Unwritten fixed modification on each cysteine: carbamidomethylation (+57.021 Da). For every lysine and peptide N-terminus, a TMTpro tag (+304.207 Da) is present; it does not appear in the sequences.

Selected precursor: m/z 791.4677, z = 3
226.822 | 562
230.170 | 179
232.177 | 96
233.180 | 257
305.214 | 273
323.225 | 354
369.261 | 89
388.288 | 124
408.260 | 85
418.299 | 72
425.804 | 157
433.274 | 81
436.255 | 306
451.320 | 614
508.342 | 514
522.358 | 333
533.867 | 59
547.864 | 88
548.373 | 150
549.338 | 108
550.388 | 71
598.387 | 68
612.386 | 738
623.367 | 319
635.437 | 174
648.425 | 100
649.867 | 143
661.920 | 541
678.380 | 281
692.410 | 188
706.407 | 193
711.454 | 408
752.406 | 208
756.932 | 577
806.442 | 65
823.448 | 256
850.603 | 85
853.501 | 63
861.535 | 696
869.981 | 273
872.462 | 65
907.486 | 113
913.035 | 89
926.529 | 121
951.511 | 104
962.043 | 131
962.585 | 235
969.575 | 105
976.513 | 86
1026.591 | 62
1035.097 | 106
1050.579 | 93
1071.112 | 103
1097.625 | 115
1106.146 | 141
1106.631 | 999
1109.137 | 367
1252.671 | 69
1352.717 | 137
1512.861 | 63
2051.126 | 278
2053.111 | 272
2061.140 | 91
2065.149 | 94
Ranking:
#1 KLPFEVVQAEN(deam)GK [99%]
Mods: deamidation on N11 | Formula: C90[13C]21H181N19[15N]6O30 | Error: -5.1 ppm | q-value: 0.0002 | Neutral mass: 2371.381 Da | Order not fixed by the main ion series: P3-F4
Peaks accounted for: 451.320 [y1] | 508.342 [y2] | 623.367 [y3] | 752.406 [y4] | 823.448 [y5] | 951.511 [y6] | 1050.579 [y7] | 369.261 [b1++] | 850.603 [b2] | 425.804 [b2++] | 547.864 [b4++] | 612.386 [b5++] | 661.920 [b6++] | 711.454 [b7++] | 305.214 [cleaved tag]

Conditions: Enzyme used for proteolysis: trypsin. Data were collected on Orbitrap Fusion Lumos.